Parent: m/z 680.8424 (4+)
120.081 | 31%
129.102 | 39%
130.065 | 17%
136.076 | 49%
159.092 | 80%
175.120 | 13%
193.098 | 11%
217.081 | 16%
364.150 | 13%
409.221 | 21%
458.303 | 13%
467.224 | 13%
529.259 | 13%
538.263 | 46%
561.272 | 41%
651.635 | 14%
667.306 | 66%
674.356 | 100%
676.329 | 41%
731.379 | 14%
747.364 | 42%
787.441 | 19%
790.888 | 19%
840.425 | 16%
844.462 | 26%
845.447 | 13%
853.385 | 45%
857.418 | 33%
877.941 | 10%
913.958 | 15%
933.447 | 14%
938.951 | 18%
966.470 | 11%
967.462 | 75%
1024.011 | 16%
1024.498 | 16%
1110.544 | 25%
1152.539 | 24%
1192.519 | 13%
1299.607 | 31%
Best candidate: M[Oxidation]KDVAIIGYGQTKFGELWEESFR, 0.99
Modifications: oxidation on M1
Calculated monoisotopic mass: 2719.3316 Da
Precursor mass error: +3.3 ppm
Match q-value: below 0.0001
Source protein: Acetyl-CoA C-acetyltransferase (MMP1212, Q6LXY2)
Protein positions: 1-23
Organism: Methanococcus maripaludis
Precursor neutral mass: 2719.340 Da
Order not fixed by the main ion series: M1-A5, G10-K13, G15-E16, S21-F22
Peak identities:
120.081 | 31% <F immonium>
129.102 | 39% <unassigned>
130.065 | 17% <unassigned>
136.076 | 49% <Y immonium>
159.092 | 80% <W immonium>
175.120 | 13% <y1>
193.098 | 11% <unassigned>
217.081 | 16% <int. ES>
364.150 | 13% <int. ESF>
409.221 | 21% <y3>
458.303 | 13% <unassigned>
467.224 | 13% <unassigned>
529.259 | 13% <unassigned>
538.263 | 46% <y4>
561.272 | 41% <b5>
651.635 | 14% <unassigned>
667.306 | 66% <y5>
674.356 | 100% <b6>
676.329 | 41% <unassigned>
731.379 | 14% <unassigned>
747.364 | 42% <unassigned>
787.441 | 19% <b7>
790.888 | 19% <unassigned>
840.425 | 16% <unassigned>
844.462 | 26% <b8>
845.447 | 13% <unassigned>
853.385 | 45% <y6>
857.418 | 33% <y14++>
877.941 | 10% <b16++>
913.958 | 15% <unassigned>
933.447 | 14% <unassigned>
938.951 | 18% <y15++>
966.470 | 11% <y7>
967.462 | 75% <y16++>
1024.011 | 16% <y17++>
1024.498 | 16% <unassigned>
1110.544 | 25% <unassigned>
1152.539 | 24% <y9>
1192.519 | 13% <unassigned>
1299.607 | 31% <y10>

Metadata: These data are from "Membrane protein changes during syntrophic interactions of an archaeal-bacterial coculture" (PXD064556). The study covers Nitratidesulfovibrio vulgaris str. Hildenborough and Methanococcus maripaludis S2. Protein cleavage by trypsin. Peptides were fragmented with HCD and the spectra were recorded on Orbitrap Exploris 480.